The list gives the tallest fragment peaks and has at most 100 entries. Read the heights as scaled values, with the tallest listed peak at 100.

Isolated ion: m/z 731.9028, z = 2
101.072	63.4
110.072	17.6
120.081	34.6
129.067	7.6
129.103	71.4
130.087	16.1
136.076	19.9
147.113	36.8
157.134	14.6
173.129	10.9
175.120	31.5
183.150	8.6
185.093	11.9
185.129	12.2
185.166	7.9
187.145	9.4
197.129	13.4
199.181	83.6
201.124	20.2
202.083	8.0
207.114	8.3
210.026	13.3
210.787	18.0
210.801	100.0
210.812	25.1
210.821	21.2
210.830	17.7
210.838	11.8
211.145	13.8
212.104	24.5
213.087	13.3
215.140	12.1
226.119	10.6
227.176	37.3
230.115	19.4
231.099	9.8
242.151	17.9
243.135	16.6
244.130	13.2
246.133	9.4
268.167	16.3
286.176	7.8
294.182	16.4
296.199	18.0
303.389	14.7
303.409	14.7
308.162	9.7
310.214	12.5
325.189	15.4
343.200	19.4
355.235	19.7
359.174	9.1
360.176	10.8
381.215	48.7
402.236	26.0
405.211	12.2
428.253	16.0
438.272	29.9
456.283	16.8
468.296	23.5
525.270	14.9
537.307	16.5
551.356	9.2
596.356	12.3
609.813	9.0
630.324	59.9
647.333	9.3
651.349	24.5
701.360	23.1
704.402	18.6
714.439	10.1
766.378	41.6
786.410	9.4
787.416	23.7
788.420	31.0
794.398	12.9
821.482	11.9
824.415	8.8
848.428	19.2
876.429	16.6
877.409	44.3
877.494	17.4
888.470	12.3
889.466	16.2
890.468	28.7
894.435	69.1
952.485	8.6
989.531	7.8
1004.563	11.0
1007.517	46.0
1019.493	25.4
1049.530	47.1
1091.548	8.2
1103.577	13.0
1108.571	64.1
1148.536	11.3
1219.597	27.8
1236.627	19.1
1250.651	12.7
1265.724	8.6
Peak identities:
y1 +K 147.113
y2 +F 294.182
y3 +S 381.215
y5 +GV 537.307
y6 +N 651.349
y7 +D 766.378
y8 +Q 894.435
y9 +I 1007.517
y10 +T 1108.571
y11 +Q 1236.627
b2 +LL 227.176
b3 +Q 355.235
b4 +T 456.283
y1-H2O 129.103
y1-NH3 130.087
y8-H2O 876.429
y8-NH3 877.409
y10-NH3 1091.548
y11-NH3 1219.597
y11-H2O^2+ 609.813
b4-H2O 438.272
b5-H2O 551.356
a2 199.181
internal GVS-H2O 226.119
internal GVS 244.130
internal LQT-H2O 325.189
internal LQT 343.200
imm. Q 101.072
imm. F 120.081
Proposed peptide: LLQTIQDNGVSFK - 99%
Modified residues: none
Elemental formula: C65H107N17O21
Calculated mass: 1461.7827 Da
Share of listed intensity explained: 43%
Cleavages seen: 10 of 12
Protein: Large ribosomal subunit protein uL18m (mRpL18, Q9XY36)
Location: 141-153
Taxon: Drosophila melanogaster

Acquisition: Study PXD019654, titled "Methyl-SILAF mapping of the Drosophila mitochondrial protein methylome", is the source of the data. Species: Drosophila melanogaster. The peptides come from proteins digested with trypsin. Fragmentation method: HCD.